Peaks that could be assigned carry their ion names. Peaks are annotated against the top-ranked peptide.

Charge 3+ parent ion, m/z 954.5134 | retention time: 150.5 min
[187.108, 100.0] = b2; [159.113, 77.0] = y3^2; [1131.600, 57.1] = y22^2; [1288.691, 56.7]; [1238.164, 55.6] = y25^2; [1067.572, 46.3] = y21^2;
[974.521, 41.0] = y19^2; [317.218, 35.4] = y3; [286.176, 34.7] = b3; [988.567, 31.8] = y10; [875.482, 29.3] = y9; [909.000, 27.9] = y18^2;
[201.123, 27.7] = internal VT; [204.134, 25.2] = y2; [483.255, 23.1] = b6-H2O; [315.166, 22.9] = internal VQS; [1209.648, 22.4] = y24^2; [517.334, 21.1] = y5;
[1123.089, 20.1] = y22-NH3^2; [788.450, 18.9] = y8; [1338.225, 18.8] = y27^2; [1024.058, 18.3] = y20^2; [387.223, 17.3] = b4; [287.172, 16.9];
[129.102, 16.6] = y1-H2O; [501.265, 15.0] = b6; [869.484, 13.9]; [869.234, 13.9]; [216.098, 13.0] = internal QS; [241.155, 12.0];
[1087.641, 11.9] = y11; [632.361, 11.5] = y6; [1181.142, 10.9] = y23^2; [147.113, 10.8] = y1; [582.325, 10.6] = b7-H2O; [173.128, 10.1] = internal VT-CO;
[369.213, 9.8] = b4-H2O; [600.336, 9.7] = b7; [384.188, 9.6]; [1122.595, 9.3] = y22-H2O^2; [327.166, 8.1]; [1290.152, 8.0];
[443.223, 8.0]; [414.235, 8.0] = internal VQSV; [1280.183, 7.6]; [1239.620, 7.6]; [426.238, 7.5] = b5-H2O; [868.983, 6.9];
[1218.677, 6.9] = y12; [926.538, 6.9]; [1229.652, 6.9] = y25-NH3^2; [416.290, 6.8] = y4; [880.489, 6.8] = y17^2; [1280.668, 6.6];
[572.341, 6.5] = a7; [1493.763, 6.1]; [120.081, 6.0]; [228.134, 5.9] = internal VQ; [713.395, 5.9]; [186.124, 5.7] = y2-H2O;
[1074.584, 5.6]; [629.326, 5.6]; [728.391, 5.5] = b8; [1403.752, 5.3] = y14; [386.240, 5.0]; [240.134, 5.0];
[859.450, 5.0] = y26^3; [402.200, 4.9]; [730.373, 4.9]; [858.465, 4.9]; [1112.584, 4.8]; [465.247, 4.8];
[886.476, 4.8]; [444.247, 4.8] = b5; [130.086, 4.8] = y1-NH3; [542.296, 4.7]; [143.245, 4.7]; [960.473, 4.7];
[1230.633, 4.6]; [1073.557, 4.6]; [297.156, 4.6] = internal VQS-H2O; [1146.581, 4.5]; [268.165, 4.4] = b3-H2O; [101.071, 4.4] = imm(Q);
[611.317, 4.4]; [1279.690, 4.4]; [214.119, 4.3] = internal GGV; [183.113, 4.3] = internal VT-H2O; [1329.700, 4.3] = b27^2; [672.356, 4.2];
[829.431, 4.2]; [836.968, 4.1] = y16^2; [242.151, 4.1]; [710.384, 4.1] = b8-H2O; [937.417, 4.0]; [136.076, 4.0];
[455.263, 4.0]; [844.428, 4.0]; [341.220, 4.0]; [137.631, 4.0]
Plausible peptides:
1. SVVTGGVQSVMGSRLGQMVLSGVDTVLGK (99%)
Theoretical neutral mass: 2860.5150 Da | Mass error: +1.2 ppm | Matched intensity: 76% | Bonds covered: 24 of 28 | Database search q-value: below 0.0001 | Species: Homo sapiens | Neutral mass: 2860.518 Da | Residues whose order the peaks leave open: S1-V2, R14-L15, G16-Q17, G22-V23

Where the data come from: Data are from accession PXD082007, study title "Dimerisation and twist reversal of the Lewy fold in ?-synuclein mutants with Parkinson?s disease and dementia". The material is from Homo sapiens. Conditions of this sample: material: brain; extract: sarkosyl-insoluble fraction; clinical group: Parkinson's disease; method: label-free LC-MS/MS, Q Exactive Plus. The proteins had been digested by trypsin. How were the ions fragmented? By HCD.